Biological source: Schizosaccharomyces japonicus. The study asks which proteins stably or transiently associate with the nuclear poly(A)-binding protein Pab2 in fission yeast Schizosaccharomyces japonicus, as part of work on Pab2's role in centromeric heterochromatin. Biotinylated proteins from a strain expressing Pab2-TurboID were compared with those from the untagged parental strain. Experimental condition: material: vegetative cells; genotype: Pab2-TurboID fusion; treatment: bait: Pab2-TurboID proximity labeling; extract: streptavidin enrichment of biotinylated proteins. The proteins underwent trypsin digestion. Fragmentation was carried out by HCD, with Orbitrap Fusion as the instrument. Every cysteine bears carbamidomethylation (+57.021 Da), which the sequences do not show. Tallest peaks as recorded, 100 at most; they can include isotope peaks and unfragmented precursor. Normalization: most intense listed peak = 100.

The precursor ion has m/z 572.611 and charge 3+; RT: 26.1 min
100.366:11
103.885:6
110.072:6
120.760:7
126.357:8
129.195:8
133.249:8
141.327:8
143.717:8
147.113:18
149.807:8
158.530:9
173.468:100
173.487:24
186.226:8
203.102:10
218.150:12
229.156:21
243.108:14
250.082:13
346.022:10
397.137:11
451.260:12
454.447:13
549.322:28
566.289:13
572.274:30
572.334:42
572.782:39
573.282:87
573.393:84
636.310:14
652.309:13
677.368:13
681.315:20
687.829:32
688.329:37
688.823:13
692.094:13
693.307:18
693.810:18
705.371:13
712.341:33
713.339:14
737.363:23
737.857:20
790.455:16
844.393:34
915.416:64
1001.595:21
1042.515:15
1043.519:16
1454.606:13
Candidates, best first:
#1 NQVAM[+15.9949]NPHNTIFDAK: 0.90
Modifications: oxidation on M5
Theoretical neutral mass: 1714.8097 Da
From protein: Heat shock protein S (SJAG_04055, B6K5S9)
Location: 55-69
Organism: Schizosaccharomyces japonicus
Observed mass: 1714.811 Da
Order taken from the database: N1-Q2, M5-D13
Peak labels: imm. H at 110.072; y1 at 147.113; y2 at 218.150; b2 at 243.108; y11^2+ at 652.309; y12^2+ at 687.829; y12^2+ isotope at 688.329; y13^2+ at 737.363